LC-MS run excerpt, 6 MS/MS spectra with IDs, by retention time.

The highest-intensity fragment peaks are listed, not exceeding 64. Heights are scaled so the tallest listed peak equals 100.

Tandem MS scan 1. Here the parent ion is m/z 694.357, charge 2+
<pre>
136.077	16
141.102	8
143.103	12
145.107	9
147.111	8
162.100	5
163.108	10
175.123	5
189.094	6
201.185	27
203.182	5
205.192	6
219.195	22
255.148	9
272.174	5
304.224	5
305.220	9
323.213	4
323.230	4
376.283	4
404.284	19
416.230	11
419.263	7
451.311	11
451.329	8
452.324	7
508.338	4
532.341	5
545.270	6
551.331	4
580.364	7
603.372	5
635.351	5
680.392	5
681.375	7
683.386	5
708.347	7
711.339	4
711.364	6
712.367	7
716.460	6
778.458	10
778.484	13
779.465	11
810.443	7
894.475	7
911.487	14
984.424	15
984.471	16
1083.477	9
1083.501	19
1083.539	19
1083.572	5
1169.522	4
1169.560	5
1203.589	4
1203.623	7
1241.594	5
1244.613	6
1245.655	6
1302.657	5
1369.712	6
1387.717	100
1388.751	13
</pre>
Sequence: (+304.21)-VFEYEGSPR
Reliability: 90%
Formula: C56[13C]7H94N15[15N]O19
Share of listed intensity explained: 32%
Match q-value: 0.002
Peak identities:
<pre>
136.077	16 "imm. Y"
141.102	8 "?"
143.103	12 "?"
145.107	9 "?"
147.111	8 "?"
162.100	5 "?"
163.108	10 "?"
175.123	5 "y1+"
189.094	6 "?"
201.185	27 "?"
203.182	5 "?"
205.192	6 "?"
219.195	22 "?"
255.148	9 "y2-NH3+"
272.174	5 "y2+"
304.224	5 "?"
305.220	9 "?"
323.213	4 "?"
323.230	4 "?"
376.283	4 "a1+"
404.284	19 "b1+"
416.230	11 "y4+"
419.263	7 "?"
451.311	11 "?"
451.329	8 "?"
452.324	7 "?"
508.338	4 "?"
532.341	5 "?"
545.270	6 "y5+"
551.331	4 "?"
580.364	7 "?"
603.372	5 "?"
635.351	5 "?"
680.392	5 "b3+"
681.375	7 "?"
683.386	5 "?"
708.347	7 "y6+"
711.339	4 "?"
711.364	6 "?"
712.367	7 "?"
716.460	6 "?"
778.458	10 "?"
778.484	13 "?"
779.465	11 "?"
810.443	7 "?"
894.475	7 "?"
911.487	14 "?"
984.424	15 "y8+"
984.471	16 "?"
1083.477	9 "?"
1083.501	19 "?"
1083.539	19 "?"
1083.572	5 "?"
1169.522	4 "?"
1169.560	5 "?"
1203.589	4 "?"
1203.623	7 "?"
1241.594	5 "?"
1244.613	6 "?"
1245.655	6 "?"
1302.657	5 "?"
1369.712	6 "?"
1387.717	100 "prec+"
1388.751	13 "?"
</pre>

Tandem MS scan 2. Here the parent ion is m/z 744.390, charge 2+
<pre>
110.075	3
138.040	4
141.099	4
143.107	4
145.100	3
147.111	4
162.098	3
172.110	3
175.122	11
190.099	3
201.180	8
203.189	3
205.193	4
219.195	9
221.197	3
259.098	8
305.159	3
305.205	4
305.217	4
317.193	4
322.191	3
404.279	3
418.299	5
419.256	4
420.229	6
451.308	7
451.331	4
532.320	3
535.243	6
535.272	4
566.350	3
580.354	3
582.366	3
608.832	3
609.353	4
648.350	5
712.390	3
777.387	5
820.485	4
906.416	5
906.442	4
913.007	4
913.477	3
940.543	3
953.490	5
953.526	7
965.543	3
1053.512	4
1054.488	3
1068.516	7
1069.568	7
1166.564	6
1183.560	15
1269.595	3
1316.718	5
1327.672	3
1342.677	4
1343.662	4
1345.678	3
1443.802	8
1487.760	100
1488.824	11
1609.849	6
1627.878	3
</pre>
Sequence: (+304.21)-DDIEEFIFR
Reliability: 90%
Formula: C61[13C]7H102N15[15N]O21
Share of listed intensity explained: 14%
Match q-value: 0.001
Peak identities:
<pre>
110.075	3 "?"
138.040	4 "?"
141.099	4 "?"
143.107	4 "?"
145.100	3 "?"
147.111	4 "?"
162.098	3 "?"
172.110	3 "?"
175.122	11 "y1+"
190.099	3 "?"
201.180	8 "?"
203.189	3 "?"
205.193	4 "?"
219.195	9 "?"
221.197	3 "?"
259.098	8 "?"
305.159	3 "y2-NH3+"
305.205	4 "?"
305.217	4 "tag ion"
317.193	4 "?"
322.191	3 "y2+"
404.279	3 "?"
418.299	5 "?"
419.256	4 "?"
420.229	6 "?"
451.308	7 "?"
451.331	4 "?"
532.320	3 "?"
535.243	6 "?"
535.272	4 "b2+"
566.350	3 "?"
580.354	3 "?"
582.366	3 "?"
608.832	3 "?"
609.353	4 "?"
648.350	5 "b3+"
712.390	3 "?"
777.387	5 "b4+"
820.485	4 "?"
906.416	5 "?"
906.442	4 "b5+"
913.007	4 "?"
913.477	3 "?"
940.543	3 "?"
953.490	5 "?"
953.526	7 "y7+"
965.543	3 "?"
1053.512	4 "b6+"
1054.488	3 "?"
1068.516	7 "y8+"
1069.568	7 "?"
1166.564	6 "?"
1183.560	15 "?"
1269.595	3 "?"
1316.718	5 "?"
1327.672	3 "?"
1342.677	4 "?"
1343.662	4 "?"
1345.678	3 "?"
1443.802	8 "?"
1487.760	100 "?"
1488.824	11 "?"
1609.849	6 "?"
1627.878	3 "?"
</pre>

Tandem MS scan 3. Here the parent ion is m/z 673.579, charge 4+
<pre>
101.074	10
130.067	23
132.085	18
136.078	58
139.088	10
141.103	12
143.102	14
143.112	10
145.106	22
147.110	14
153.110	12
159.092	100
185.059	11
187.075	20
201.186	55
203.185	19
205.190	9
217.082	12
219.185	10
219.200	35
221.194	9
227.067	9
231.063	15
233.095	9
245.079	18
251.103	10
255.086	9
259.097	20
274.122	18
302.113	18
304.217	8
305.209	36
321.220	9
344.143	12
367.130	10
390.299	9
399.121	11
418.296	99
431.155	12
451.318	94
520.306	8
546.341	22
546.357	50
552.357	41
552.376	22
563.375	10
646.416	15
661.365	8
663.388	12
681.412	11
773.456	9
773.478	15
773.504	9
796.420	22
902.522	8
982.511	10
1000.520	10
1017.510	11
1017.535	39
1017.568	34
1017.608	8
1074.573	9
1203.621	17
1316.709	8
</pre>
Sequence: (+304.21)-LQQVEDWLYDDGEDETK(+304.21)
Reliability: 99%
Formula: C104[13C]14H179N27[15N]2O42
Share of listed intensity explained: 53%
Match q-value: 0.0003
Peak identities:
<pre>
101.074	10 "?"
130.067	23 "?"
132.085	18 "?"
136.078	58 "imm. Y"
139.088	10 "?"
141.103	12 "?"
143.102	14 "?"
143.112	10 "?"
145.106	22 "?"
147.110	14 "?"
153.110	12 "?"
159.092	100 "imm. W"
185.059	11 "?"
187.075	20 "?"
201.186	55 "?"
203.185	19 "?"
205.190	9 "?"
217.082	12 "?"
219.185	10 "?"
219.200	35 "?"
221.194	9 "?"
227.067	9 "?"
231.063	15 "int(DD)"
233.095	9 "?"
245.079	18 "?"
251.103	10 "?"
255.086	9 "?"
259.097	20 "?"
274.122	18 "?"
302.113	18 "int(DW)"
304.217	8 "?"
305.209	36 "tag ion"
321.220	9 "?"
344.143	12 "int(VED)"
367.130	10 "?"
390.299	9 "a1+"
399.121	11 "?"
418.296	99 "b1+"
431.155	12 "int(EDW)"
451.318	94 "y1+"
520.306	8 "?"
546.341	22 "?"
546.357	50 "b2+"
552.357	41 "y2+"
552.376	22 "?"
563.375	10 "?"
646.416	15 "a3+"
661.365	8 "?"
663.388	12 "y3-H2O+"
681.412	11 "y3+"
773.456	9 "?"
773.478	15 "b4+"
773.504	9 "?"
796.420	22 "y4+"
902.522	8 "b5+"
982.511	10 "y6+"
1000.520	10 "b6-NH3+"
1017.510	11 "?"
1017.535	39 "?"
1017.568	34 "b6+"
1017.608	8 "?"
1074.573	9 "?"
1203.621	17 "b7+"
1316.709	8 "b8+"
</pre>

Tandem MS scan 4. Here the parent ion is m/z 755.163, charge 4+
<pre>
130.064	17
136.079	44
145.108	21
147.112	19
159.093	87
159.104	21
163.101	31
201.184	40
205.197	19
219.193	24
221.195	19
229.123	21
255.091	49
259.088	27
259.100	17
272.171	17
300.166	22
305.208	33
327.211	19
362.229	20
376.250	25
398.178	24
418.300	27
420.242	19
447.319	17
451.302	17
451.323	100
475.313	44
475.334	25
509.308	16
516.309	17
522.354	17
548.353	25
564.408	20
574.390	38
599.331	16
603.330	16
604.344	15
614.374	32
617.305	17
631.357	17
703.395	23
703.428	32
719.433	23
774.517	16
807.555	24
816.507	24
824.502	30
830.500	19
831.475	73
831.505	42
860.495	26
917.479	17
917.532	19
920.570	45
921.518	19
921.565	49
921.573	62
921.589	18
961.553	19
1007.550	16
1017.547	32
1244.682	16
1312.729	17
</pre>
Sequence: (+304.21)-GLVEQWVEVEAYNFQPPIYK(+304.21)
Reliability: 90%
Formula: C129[13C]14H213N31[15N]2O38
Share of listed intensity explained: 34%
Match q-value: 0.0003
Peak identities:
<pre>
130.064	17 "?"
136.079	44 "?"
145.108	21 "?"
147.112	19 "?"
159.093	87 "imm. W"
159.104	21 "?"
163.101	31 "?"
201.184	40 "?"
205.197	19 "?"
219.193	24 "?"
221.195	19 "?"
229.123	21 "?"
255.091	49 "?"
259.088	27 "?"
259.100	17 "?"
272.171	17 "?"
300.166	22 "?"
305.208	33 "tag ion"
327.211	19 "?"
362.229	20 "b1+"
376.250	25 "?"
398.178	24 "?"
418.300	27 "?"
420.242	19 "?"
447.319	17 "a2+"
451.302	17 "?"
451.323	100 "y1+"
475.313	44 "b2+"
475.334	25 "?"
509.308	16 "?"
516.309	17 "?"
522.354	17 "?"
548.353	25 "?"
564.408	20 "?"
574.390	38 "b3+"
599.331	16 "?"
603.330	16 "?"
604.344	15 "?"
614.374	32 "y2+"
617.305	17 "?"
631.357	17 "?"
703.395	23 "?"
703.428	32 "b4+"
719.433	23 "?"
774.517	16 "?"
807.555	24 "?"
816.507	24 "?"
824.502	30 "y4+"
830.500	19 "?"
831.475	73 "b5+"
831.505	42 "?"
860.495	26 "?"
917.479	17 "?"
917.532	19 "?"
920.570	45 "?"
921.518	19 "?"
921.565	49 "?"
921.573	62 "y5+"
921.589	18 "?"
961.553	19 "?"
1007.550	16 "?"
1017.547	32 "b6+"
1244.682	16 "?"
1312.729	17 "?"
</pre>

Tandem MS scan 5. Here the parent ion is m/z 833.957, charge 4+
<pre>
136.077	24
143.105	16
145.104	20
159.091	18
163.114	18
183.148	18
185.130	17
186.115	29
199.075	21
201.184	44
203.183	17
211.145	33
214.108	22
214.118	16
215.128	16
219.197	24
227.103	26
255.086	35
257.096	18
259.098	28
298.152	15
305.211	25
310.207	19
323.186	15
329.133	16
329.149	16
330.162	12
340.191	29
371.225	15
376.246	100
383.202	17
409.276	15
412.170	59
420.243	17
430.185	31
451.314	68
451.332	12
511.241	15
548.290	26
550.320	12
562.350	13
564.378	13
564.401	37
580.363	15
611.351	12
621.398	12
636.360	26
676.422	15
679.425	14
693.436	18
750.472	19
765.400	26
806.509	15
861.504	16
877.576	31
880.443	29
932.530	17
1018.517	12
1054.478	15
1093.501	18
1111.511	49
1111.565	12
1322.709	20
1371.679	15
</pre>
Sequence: (+304.21)-APYEDSSGIFWDNDSLAGLLALELK(+304.21)
Reliability: 90%
Formula: C138[13C]14H234N34[15N]2O47
Share of listed intensity explained: 32%
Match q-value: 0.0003
Peak identities:
<pre>
136.077	24 "imm. Y"
143.105	16 "?"
145.104	20 "?"
159.091	18 "imm. W"
163.114	18 "?"
183.148	18 "?"
185.130	17 "?"
186.115	29 "?"
199.075	21 "?"
201.184	44 "?"
203.183	17 "?"
211.145	33 "?"
214.108	22 "?"
214.118	16 "?"
215.128	16 "?"
219.197	24 "?"
227.103	26 "?"
255.086	35 "?"
257.096	18 "?"
259.098	28 "?"
298.152	15 "?"
305.211	25 "tag ion"
310.207	19 "?"
323.186	15 "?"
329.133	16 "?"
329.149	16 "?"
330.162	12 "?"
340.191	29 "?"
371.225	15 "?"
376.246	100 "b1+"
383.202	17 "?"
409.276	15 "?"
412.170	59 "?"
420.243	17 "?"
430.185	31 "?"
451.314	68 "y1+"
451.332	12 "?"
511.241	15 "?"
548.290	26 "?"
550.320	12 "?"
562.350	13 "?"
564.378	13 "?"
564.401	37 "y2+"
580.363	15 "?"
611.351	12 "?"
621.398	12 "?"
636.360	26 "b3+"
676.422	15 "y3-NH3+"
679.425	14 "?"
693.436	18 "y3+"
750.472	19 "?"
765.400	26 "b4+"
806.509	15 "y4+"
861.504	16 "?"
877.576	31 "?"
880.443	29 "?"
932.530	17 "?"
1018.517	12 "?"
1054.478	15 "b7+"
1093.501	18 "b8-H2O+"
1111.511	49 "b8+"
1111.565	12 "?"
1322.709	20 "?"
1371.679	15 "b10+"
</pre>

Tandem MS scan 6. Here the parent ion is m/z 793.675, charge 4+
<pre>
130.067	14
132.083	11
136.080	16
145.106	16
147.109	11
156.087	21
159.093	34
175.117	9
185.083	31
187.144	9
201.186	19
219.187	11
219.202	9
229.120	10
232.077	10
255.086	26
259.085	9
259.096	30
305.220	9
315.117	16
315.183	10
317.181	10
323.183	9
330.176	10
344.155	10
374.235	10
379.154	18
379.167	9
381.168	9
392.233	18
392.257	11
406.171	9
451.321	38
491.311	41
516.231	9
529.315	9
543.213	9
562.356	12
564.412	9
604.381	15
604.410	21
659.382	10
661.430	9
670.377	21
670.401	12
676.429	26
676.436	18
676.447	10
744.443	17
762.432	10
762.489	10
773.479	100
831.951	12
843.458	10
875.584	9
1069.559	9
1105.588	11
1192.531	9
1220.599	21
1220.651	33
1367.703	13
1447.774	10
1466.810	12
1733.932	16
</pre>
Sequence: (+304.21)-SVIGTIDDDFVC(+57.02)ATLDWWPPQK(+304.21)
Reliability: 90%
Formula: C131[13C]14H219N33[15N]2O42S
Share of listed intensity explained: 32%
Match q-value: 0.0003
Peak identities:
<pre>
130.067	14 "?"
132.083	11 "?"
136.080	16 "?"
145.106	16 "?"
147.109	11 "?"
156.087	21 "?"
159.093	34 "imm. W"
175.117	9 "?"
185.083	31 "?"
187.144	9 "?"
201.186	19 "?"
219.187	11 "?"
219.202	9 "?"
229.120	10 "?"
232.077	10 "?"
255.086	26 "?"
259.085	9 "?"
259.096	30 "?"
305.220	9 "?"
315.117	16 "?"
315.183	10 "?"
317.181	10 "?"
323.183	9 "?"
330.176	10 "?"
344.155	10 "?"
374.235	10 "?"
379.154	18 "?"
379.167	9 "?"
381.168	9 "?"
392.233	18 "?"
392.257	11 "?"
406.171	9 "?"
451.321	38 "y1+"
491.311	41 "b2+"
516.231	9 "?"
529.315	9 "?"
543.213	9 "?"
562.356	12 "y2-NH3+"
564.412	9 "?"
604.381	15 "?"
604.410	21 "?"
659.382	10 "?"
661.430	9 "b4+"
670.377	21 "?"
670.401	12 "?"
676.429	26 "y3+"
676.436	18 "?"
676.447	10 "?"
744.443	17 "b5-H2O+"
762.432	10 "?"
762.489	10 "?"
773.479	100 "y4+"
831.951	12 "?"
843.458	10 "?"
875.584	9 "?"
1069.559	9 "?"
1105.588	11 "b8+"
1192.531	9 "?"
1220.599	21 "?"
1220.651	33 "b9+"
1367.703	13 "b10+"
1447.774	10 "?"
1466.810	12 "?"
1733.932	16 "?"
</pre>

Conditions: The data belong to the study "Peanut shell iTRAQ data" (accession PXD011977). The sample derives from Arachis hypogaea. Conditions of this sample: run type: fraction series; material: shell; extract: high-pH reversed-phase peptide fraction; itraq channels: mixed treatment conditions. Digestion protease: trypsin. Spectra from TripleTOF 5600.